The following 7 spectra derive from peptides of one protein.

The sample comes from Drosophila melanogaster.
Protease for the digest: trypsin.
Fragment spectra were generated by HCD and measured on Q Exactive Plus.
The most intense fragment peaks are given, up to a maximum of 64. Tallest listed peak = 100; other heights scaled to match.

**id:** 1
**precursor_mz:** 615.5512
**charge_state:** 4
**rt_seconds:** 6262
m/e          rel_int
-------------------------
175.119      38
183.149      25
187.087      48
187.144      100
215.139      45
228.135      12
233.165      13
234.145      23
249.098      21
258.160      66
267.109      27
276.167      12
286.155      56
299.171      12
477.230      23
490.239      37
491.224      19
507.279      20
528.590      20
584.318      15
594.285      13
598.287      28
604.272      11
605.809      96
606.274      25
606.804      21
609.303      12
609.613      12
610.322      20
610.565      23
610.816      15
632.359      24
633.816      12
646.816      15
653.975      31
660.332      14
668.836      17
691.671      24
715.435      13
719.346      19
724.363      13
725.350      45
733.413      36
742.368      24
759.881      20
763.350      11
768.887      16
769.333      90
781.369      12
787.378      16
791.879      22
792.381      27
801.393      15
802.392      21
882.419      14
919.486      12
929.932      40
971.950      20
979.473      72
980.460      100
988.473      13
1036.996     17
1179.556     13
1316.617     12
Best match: VWTLTGNENKHAEPIYENESK, probability 0.99
What each peak is: 234.145 y2 +SK, 477.230 y4 +NE, 606.274 y5 +E, 769.333 y6 +Y, 882.419 y7 +I, 979.473 y8 +P, 490.239 y8^2, 1179.556 y10 +AE, 1316.617 y11 +H, 929.932 y16^2, 980.460 y17^2 +T, 653.975 y17^3, 1036.996 y18^2 +L, 691.671 y18^3, 725.350 y19^3 +T, 787.378 y20^3 +W, 286.155 b2 +VW, 971.950 y17-17^2, 258.160 a2, 187.144 internal TL-28, 215.139 internal TL

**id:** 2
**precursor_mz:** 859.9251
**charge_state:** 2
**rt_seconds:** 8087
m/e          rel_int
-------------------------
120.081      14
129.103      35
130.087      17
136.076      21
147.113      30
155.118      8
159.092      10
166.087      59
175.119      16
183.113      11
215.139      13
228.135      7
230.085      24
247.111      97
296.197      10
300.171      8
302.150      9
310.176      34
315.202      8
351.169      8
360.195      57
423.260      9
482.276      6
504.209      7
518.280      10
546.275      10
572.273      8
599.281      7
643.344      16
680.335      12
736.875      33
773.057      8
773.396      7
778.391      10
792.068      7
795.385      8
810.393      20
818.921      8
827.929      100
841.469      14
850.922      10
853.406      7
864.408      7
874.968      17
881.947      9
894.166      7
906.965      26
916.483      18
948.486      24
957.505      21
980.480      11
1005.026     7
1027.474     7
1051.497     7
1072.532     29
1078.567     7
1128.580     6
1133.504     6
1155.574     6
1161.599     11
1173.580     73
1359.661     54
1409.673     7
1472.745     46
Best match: VM(ox)LWTDEGKGYLYK, probability 0.99
What each peak is: 147.113 y1 +K, 310.176 y2 +Y, 423.260 y3 +L, 643.344 y5 +GY, 957.505 y8 +EGK, 1072.532 y9 +D, 1173.580 y10 +T, 1359.661 y11 +W, 680.335 y11^2, 1472.745 y12 +L, 736.875 y12^2, 810.393 y13^2 +M(ox), 247.111 b2 +VM(ox), 360.195 b3 +L, 546.275 b4 +W, 1409.673 b12, 129.103 y1-18, 130.087 y1-17, 1155.574 y10-18, 778.391 y13-64^2, 183.113 b2-64, 296.197 b3-64, 482.276 b4-64, 518.280 a4, 827.929 precursor-64^2, 850.922 precursor-18^2, 300.171 internal LW, 136.076 immonium Y, 159.092 immonium W

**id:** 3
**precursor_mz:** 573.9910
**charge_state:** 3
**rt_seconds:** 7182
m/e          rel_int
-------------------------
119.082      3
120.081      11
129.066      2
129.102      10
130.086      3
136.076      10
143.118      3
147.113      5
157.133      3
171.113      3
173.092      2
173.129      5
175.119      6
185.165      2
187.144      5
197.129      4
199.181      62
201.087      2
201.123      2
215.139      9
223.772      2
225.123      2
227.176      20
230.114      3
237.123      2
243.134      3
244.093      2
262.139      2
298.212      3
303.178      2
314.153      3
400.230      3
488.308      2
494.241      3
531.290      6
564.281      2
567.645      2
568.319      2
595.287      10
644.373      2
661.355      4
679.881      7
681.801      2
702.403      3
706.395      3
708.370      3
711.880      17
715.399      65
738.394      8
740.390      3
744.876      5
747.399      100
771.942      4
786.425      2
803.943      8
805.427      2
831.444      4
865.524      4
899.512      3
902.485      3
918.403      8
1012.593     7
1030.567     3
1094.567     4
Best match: LIATARPAAFITTM(ox)AR, probability 0.99
What each peak is: 175.119 y1 +R, 494.241 y4 +TM(ox)A, 595.287 y5 +T, 708.370 y6 +I, 1094.567 y10, 661.355 y12^2 +AR, 711.880 y13^2 +T, 747.399 y14^2 +A, 803.943 y15^2 +I, 227.176 b2 +LI, 298.212 b3 +A, 865.524 b9, 1012.593 b10 +F, 531.290 y5-64, 644.373 y6-64, 1030.567 y10-64, 679.881 y13-64^2, 715.399 y14-64^2, 738.394 y14-18^2, 771.942 y15-64^2, 199.181 a2, 568.319 precursor-17^3, 173.092 internal AT, 187.144 internal IT-28, 197.129 internal IT-18, 215.139 internal IT, 400.230 internal ATAR, 120.081 immonium F

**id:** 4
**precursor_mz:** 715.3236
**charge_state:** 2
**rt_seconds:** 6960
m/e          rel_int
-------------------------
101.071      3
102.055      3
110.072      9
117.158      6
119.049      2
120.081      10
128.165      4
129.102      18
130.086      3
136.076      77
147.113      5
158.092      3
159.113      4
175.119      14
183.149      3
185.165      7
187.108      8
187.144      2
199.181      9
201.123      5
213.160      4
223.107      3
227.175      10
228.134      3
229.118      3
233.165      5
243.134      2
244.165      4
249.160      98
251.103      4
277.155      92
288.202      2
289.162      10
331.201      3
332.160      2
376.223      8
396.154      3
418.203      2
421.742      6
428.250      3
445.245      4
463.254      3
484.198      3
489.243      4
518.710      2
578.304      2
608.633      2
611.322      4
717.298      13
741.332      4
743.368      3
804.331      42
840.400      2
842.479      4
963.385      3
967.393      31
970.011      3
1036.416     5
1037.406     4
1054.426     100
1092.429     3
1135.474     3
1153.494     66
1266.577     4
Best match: YLVSYSC(nem)AENR, probability 0.99
What each peak is: 175.119 y1 +R, 289.162 y2 +N, 418.203 y3 +E, 489.243 y4 +A, 717.298 y5 +C(nem), 804.331 y6 +S, 967.393 y7 +Y, 484.198 y7^2, 1054.426 y8 +S, 1153.494 y9 +V, 1266.577 y10 +L, 277.155 b2 +YL, 376.223 b3 +V, 463.254 b4 +S, 158.092 y1-17, 1036.416 y8-18, 1037.406 y8-17, 518.710 y8-18^2, 1135.474 y9-18, 445.245 b4-18, 249.160 a2, 159.113 internal VS-28, 185.165 internal LV-28, 187.108 internal VS, 213.160 internal LV, 223.107 internal SY-28, 251.103 internal SY, 102.055 immonium E, 136.076 immonium Y

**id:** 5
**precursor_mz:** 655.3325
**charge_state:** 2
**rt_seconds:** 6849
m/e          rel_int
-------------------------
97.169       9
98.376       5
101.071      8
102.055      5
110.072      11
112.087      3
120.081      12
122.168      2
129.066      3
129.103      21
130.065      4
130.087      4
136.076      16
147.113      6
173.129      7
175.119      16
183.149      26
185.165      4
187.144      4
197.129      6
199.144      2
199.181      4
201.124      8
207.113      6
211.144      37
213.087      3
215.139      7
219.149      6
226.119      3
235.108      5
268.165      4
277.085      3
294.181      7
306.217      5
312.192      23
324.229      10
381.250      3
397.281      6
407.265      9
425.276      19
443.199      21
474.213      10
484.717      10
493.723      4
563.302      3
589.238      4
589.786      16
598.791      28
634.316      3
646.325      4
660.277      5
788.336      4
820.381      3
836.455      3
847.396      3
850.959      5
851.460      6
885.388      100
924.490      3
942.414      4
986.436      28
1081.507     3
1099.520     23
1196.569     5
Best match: LPLTPQADAC(nem)R, probability 0.99
What each peak is: 175.119 y1 +R, 474.213 y3 +AC(nem), 589.238 y4 +D, 660.277 y5 +A, 788.336 y6 +Q, 885.388 y7 +P, 443.199 y7^2, 986.436 y8 +T, 493.723 y8^2, 1099.520 y9 +L, 1196.569 y10 +P, 598.791 y10^2, 211.144 b2 +LP, 324.229 b3 +L, 425.276 b4 +T, 836.455 b8, 484.717 y8-18^2, 1081.507 y9-18, 589.786 y10-18^2, 306.217 b3-18, 407.265 b4-18, 183.149 a2, 397.281 a4, 646.325 precursor-18^2, 187.144 internal LT-28, 197.129 internal LT-18, 215.139 internal LT, 226.119 internal PQ, 294.181 internal PLT-18, 312.192 internal PLT, 101.071 immonium Q, 112.087 immonium R-17

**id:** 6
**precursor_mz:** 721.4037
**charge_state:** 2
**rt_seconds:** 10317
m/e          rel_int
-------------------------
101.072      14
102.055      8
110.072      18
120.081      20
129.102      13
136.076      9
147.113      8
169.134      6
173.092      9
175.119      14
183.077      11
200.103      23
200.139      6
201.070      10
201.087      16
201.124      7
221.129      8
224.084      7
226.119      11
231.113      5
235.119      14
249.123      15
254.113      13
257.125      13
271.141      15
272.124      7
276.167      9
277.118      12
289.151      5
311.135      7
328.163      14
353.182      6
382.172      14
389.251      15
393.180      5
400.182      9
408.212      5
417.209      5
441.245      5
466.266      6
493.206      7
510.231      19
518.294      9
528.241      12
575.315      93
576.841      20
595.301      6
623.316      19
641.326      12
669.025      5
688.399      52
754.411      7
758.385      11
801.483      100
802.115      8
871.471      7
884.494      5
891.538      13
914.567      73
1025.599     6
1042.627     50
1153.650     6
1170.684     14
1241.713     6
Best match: EAAQQILLGELTR, probability 0.99
What each peak is: 175.119 y1 +R, 276.167 y2 +T, 389.251 y3 +L, 518.294 y4 +E, 575.315 y5 +G, 688.399 y6 +L, 801.483 y7 +L, 914.567 y8 +I, 1042.627 y9 +Q, 1170.684 y10 +Q, 1241.713 y11 +A, 201.087 b2 +EA, 272.124 b3 +A, 400.182 b4 +Q, 528.241 b5 +Q, 641.326 b6 +I, 754.411 b7 +L, 1025.599 y9-17, 1153.650 y10-17, 576.841 y10-18^2, 183.077 b2-18, 254.113 b3-18, 382.172 b4-18, 510.231 b5-18, 623.316 b6-18, 102.055 a1, 173.092 a2, 200.103 internal AQ, 257.125 internal QQ, 271.141 internal AAQ, 328.163 internal AQQ, 441.245 internal AQQI, 101.072 immonium Q

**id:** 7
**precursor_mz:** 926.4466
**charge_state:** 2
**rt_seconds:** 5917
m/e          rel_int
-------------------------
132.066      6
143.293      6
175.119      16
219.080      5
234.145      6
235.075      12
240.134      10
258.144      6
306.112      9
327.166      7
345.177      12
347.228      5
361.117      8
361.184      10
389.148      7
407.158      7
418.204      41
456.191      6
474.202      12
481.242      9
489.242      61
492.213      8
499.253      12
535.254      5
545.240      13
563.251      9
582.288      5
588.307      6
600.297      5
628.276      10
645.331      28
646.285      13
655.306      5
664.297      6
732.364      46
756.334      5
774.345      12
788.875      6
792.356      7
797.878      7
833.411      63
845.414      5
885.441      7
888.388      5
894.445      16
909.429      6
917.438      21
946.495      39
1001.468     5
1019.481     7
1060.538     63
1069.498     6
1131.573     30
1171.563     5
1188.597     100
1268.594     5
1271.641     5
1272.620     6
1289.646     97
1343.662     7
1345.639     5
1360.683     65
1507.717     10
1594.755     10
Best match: GSISM(ox)ATGANLTSGVAGGER, probability 0.99
What each peak is: 175.119 y1 +R, 361.184 y3 +GE, 418.204 y4 +G, 489.242 y5 +A, 588.307 y6 +V, 645.331 y7 +G, 732.364 y8 +S, 833.411 y9 +T, 946.495 y10 +L, 1060.538 y11 +N, 1131.573 y12 +A, 1188.597 y13 +G, 1289.646 y14 +T, 1360.683 y15 +A, 1507.717 y16 +M(ox), 1594.755 y17 +S, 797.878 y17^2, 258.144 b3 +GSI, 345.177 b4 +S, 492.213 b5 +M(ox), 563.251 b6 +A, 664.297 b7 +T, 792.356 b9 +GA, 1019.481 b11 +NL, 1171.563 y13-17, 1271.641 y14-18, 1272.620 y14-17, 1343.662 y15-17, 788.875 y17-18^2, 845.414 y18-18^2, 240.134 b3-18, 327.166 b4-18, 474.202 b5-18, 499.253 b6-64, 545.240 b6-18, 600.297 b7-64, 646.285 b7-18, 774.345 b9-18, 888.388 b10-18, 1001.468 b11-18, 1345.639 b15-18, 535.254 a6, 894.445 precursor-64^2, 917.438 precursor-18^2, 219.080 internal M(ox)A, 235.075 internal SM(ox), 306.112 internal SM(ox)A, 407.158 internal SM(ox)AT

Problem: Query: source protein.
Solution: Rabconnectin-3B, isoform A (Rbcn-3B, Q9W543).